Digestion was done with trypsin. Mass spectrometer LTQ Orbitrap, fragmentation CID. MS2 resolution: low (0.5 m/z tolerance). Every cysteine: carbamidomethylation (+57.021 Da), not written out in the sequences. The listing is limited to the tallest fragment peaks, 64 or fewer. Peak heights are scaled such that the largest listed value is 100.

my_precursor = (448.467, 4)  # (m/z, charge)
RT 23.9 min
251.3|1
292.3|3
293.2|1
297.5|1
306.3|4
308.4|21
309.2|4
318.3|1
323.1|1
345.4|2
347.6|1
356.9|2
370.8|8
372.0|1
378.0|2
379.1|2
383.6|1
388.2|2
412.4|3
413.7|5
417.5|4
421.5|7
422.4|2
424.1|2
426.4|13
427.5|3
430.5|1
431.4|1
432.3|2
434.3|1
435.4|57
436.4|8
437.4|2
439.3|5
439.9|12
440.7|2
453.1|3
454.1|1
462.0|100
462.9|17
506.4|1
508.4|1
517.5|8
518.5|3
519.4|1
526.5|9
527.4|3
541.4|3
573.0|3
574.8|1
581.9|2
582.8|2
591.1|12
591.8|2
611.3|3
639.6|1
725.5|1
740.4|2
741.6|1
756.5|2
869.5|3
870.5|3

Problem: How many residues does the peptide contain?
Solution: Residues: 15.

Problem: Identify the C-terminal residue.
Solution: Lysine (K)

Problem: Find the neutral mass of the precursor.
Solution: The m/z less the proton mass (1.00728), all multiplied by 4, is 1789.839 Da.

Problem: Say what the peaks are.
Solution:
* 370.8 = y6(2+)
* 869.5 = y7 +E
* 435.4 = y7(2+)
* 462.0 = b8(2+)
* 432.3 = y4-NH3
* 426.4 = y7-H2O(2+)
* 526.5 = b9(2+) or b4

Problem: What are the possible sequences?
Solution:
1. AYYKPDSPEYKAACK (90%)

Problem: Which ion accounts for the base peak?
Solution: m/z: 462.0 | Ion: b8(2+) | Description: the first 8 residues (AYYKPDSP), charge 2+

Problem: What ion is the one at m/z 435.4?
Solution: The signal at m/z 435.4 corresponds to y7(2+), namely the last 7 residues (EYKAACK), charge 2+.

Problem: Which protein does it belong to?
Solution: Protein polybromo-1 (Pbrm1, Q8BSQ9), residues 125 to 139.

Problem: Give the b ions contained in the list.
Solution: b8.